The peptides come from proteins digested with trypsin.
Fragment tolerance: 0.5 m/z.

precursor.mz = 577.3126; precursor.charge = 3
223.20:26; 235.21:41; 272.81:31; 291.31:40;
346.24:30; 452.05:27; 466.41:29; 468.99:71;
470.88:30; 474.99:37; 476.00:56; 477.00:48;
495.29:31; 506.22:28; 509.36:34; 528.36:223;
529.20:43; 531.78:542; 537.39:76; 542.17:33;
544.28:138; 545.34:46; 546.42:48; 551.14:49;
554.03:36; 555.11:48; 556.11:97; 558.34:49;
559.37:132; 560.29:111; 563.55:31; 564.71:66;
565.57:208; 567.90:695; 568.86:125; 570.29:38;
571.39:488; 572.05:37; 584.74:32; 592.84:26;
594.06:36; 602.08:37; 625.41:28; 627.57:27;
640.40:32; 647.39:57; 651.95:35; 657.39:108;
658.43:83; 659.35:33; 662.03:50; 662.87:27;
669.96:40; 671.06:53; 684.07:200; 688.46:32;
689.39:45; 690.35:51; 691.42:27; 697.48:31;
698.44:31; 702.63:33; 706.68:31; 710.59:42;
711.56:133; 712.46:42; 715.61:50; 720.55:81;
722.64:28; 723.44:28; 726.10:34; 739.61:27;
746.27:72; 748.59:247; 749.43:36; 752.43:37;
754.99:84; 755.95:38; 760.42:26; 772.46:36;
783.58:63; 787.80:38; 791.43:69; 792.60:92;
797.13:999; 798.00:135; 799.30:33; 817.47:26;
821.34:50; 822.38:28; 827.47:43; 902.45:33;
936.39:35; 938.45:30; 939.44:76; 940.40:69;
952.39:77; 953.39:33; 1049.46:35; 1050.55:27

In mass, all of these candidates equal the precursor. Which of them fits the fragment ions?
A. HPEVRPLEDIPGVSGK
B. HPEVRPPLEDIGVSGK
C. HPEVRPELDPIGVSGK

Option A. Matching b and y ions: 15 for A, 11 for B and 13 for C.

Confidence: 99%
Interpreted peaks:
235.21	b2
291.31	y3
528.36	b9-H2O++
531.78	y15+++
544.28	y6
545.34	y6 M+1
556.11	y11++
571.39	precursor-H2O+++
657.39	y7
684.07	y13++
711.56	b13-H2O++
720.55	b13++
748.59	y14++
754.99	b14-H2O++
772.46	y8
792.60	b15++
797.13	y15++